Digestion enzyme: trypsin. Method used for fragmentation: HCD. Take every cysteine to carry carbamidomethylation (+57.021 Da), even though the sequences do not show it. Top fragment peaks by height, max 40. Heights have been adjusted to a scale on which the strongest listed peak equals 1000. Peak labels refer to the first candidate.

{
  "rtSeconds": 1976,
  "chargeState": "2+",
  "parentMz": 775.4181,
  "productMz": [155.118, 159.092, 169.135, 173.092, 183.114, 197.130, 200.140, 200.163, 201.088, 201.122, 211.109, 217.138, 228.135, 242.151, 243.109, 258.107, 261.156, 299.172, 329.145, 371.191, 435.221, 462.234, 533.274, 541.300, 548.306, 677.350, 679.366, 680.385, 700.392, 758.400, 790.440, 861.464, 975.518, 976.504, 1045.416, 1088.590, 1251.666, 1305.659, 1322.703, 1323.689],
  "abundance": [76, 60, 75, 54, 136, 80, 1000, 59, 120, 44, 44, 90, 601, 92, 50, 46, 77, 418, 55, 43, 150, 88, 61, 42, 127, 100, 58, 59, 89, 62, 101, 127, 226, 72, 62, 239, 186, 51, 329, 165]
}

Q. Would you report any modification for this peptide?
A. No, none to report.

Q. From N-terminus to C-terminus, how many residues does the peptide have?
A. The peptide is 14 residues long.

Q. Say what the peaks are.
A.
- 200.140: a2
- 228.135: b2
- 299.172: b3
- 1322.703: y12
- 1088.590: y10
- 975.518: y9
- 1251.666: y11
- 435.221: y4
- 183.114: internal LS-H2O
- 861.464: y8
- 548.306: y5
- 790.440: y7
- 677.350: y6
- 462.234: b4
- 261.156: y2
- 1305.659: y12-NH3
- 211.109: b2-NH3
- 201.122: internal LS

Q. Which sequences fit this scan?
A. NIAYINALELSSNK [near certain]

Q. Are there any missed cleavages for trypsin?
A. Missed cleavages: none.